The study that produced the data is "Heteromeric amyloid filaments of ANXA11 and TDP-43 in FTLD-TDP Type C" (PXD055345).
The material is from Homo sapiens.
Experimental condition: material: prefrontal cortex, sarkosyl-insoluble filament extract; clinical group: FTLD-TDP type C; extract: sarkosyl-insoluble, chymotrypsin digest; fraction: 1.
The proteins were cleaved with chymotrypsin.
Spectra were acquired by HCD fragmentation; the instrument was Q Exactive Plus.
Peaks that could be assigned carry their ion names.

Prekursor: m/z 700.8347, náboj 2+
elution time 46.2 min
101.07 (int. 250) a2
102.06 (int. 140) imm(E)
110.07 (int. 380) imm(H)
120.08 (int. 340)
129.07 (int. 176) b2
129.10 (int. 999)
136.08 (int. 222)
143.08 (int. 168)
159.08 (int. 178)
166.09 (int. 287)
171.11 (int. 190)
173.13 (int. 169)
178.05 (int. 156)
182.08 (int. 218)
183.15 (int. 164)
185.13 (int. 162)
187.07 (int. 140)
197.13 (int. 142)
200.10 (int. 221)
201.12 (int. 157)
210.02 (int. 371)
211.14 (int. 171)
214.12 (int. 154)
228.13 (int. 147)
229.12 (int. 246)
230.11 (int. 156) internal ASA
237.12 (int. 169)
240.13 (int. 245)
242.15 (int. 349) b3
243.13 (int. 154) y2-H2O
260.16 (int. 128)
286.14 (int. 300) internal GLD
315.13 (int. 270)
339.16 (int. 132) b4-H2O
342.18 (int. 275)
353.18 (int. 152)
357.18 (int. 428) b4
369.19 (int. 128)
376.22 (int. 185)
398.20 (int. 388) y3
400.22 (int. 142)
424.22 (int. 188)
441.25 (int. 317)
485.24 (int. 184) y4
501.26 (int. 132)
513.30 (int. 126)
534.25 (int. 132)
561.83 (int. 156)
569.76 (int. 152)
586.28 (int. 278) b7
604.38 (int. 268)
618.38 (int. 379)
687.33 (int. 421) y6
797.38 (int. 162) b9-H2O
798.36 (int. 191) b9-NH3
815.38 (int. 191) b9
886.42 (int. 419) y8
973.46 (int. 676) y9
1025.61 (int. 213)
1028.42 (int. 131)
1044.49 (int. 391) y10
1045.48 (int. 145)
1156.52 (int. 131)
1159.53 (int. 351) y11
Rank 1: AGLDASAQTTSHEL, very strong
Molecular formula: C57H93N17O24; Theoretical neutral mass: 1399.6579 Da; Explained intensity: 40%; Backbone bonds with an ion: 10 of 13; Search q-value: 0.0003; Precursor neutral mass: 1399.655 Da; Stretches of unproven order: A1-G2, H12-L14